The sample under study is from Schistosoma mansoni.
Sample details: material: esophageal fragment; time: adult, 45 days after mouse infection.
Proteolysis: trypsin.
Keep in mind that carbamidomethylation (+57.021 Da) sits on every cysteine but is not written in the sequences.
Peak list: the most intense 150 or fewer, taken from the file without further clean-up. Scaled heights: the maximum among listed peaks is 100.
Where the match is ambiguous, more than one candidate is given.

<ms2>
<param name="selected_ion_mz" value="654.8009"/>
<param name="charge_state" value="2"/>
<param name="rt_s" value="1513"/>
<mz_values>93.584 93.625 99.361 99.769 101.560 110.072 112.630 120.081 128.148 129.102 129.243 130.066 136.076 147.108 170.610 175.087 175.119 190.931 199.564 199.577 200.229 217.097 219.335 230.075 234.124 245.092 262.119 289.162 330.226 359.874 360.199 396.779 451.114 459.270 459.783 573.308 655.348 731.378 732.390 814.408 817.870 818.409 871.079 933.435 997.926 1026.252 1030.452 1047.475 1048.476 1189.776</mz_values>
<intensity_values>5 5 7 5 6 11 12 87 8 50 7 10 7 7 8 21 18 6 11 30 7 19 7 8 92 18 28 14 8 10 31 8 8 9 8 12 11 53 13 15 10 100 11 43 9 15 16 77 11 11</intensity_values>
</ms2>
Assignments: 175.119 = y(1), 289.162 = y(2), 360.199 = y(3), 459.270 = y(4), 573.308 = y(5), 731.378 = y(7), 818.409 = y(8), 933.435 = y(9), 1047.475 = y(10), 262.119 = b(2), 1030.452 = y(10)-NH3, 245.092 = b(2)-NH3, 234.124 = a(2), 230.075 = internal ND, 120.081 = imm. F, 1048.476 = y(10) 13C
Proposed peptide: NFNDSGTNVANR
Assignment confidence: very strong, 99%
Precursor mass error: +1.4 ppm
Share of listed intensity explained: 61%
Bond coverage: 9 of 11
Protein's organism: Schistosoma mansoni
Neutral mass: 1307.587 Da
Stretches of unproven order: N1-F2, G6-T7